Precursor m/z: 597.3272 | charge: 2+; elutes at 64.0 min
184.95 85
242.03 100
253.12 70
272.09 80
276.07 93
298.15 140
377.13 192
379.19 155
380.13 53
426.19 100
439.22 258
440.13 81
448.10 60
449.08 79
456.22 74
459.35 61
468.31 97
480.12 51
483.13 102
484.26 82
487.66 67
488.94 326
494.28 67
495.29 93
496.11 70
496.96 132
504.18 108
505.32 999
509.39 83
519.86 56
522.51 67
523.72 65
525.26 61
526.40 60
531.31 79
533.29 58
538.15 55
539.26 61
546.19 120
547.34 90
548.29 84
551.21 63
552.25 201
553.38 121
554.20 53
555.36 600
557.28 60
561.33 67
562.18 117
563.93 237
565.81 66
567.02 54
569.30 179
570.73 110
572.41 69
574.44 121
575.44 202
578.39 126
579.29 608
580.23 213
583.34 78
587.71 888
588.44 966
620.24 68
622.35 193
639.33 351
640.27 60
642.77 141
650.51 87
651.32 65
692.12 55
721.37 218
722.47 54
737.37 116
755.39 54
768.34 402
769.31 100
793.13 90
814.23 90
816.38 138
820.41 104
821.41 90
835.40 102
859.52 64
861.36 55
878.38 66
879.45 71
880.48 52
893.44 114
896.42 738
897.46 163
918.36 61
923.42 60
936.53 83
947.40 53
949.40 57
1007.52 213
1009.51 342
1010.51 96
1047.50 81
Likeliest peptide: ALIQESIYEK (99%)
PTMs: none
Precursor error: +4.9 ppm
Explained intensity: 42%
Backbone bonds with an ion: 8 of 9
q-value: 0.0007
Protein match: Putative aldehyde dehydrogenase AldA (HNR31_001308, A0A7W0BY09)
Location: 307-316
Organism: Thermaerobacillus caldiproteolyticus
Measured neutral mass: 1192.640 Da
Stretches of unproven order: A1-L2
Ion assignments: y(2) = 276.07, b(3) = 298.15, b(4) = 426.19, y(3) = 439.22, y(3) 13C = 440.13, y(8)++ = 505.32, y(4) = 552.25, b(5) = 555.36, prec-H2O++ = 588.44, y(5)-NH3 = 622.35, y(5) = 639.33, y(5) 13C = 640.27, b(7)-H2O = 737.37, b(7) = 755.39, y(6) = 768.34, y(6) 13C = 769.31, y(7)-H2O = 878.38, y(7)-NH3 = 879.45, y(7) = 896.42, y(7) 13C = 897.46, y(8) = 1009.51, y(8) 13C = 1010.51, b(9) = 1047.50

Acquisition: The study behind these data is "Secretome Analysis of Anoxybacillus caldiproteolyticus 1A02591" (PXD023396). Sample from Thermaerobacillus caldiproteolyticus. Sample details: strain: 1A02591; material: culture supernatant (secretome); medium: casein medium (0.3% casein, 0.2% yeast extract, artificial seawater, pH 7.5); time: 12 h growth at 55°C; extract: TCA/acetone precipitated proteins, trypsin digest; genome: JAEILW000000000. Enzyme used for proteolysis: trypsin. Precursors were fragmented using CID; instrument: LTQ Orbitrap Elite. MS2 resolution: low (0.5 m/z tolerance).